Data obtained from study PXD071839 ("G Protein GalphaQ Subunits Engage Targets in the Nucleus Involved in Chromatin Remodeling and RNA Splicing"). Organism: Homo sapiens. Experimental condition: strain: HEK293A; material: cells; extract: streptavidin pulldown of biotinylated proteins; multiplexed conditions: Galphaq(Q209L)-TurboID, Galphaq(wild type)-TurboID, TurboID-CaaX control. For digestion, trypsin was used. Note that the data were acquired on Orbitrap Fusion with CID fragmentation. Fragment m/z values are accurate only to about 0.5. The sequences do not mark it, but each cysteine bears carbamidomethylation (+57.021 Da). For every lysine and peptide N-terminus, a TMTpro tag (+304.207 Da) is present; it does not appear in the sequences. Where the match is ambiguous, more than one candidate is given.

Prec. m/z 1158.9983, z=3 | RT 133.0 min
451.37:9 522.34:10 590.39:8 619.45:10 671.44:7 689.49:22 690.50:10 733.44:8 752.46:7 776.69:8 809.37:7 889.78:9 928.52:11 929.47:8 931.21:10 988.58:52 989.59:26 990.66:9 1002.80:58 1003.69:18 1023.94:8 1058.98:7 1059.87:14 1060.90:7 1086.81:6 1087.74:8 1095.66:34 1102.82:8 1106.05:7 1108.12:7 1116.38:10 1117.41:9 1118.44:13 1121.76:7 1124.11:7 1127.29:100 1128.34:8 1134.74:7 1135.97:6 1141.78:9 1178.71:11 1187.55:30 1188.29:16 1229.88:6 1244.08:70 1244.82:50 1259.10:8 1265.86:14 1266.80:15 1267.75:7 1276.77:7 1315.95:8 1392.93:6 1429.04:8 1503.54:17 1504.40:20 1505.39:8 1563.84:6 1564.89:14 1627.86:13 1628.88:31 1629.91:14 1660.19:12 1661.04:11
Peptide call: DTIVLLCKPEPELNAAIPSAN(deam)PAK
Chance of being right: 45%
Also possible: DTIVLLCKPEPELN(deam)AAIPSANPAK (20%)
Too few site-determining ions to place the modification firmly.
Observed mass: 3473.973 Da
Peak identities (top candidate): 1244.08: b17^2; 1002.80: b12^2; 1244.82: y10; 1187.55: b16^2; 1116.38: b14^2; 522.34: y2; 619.45: y3; 889.78: b10^2; 451.37: y1; 776.69: b8^2; 733.44: b4; 1429.04: b21^2; 1102.82: y8; 1058.98: b13^2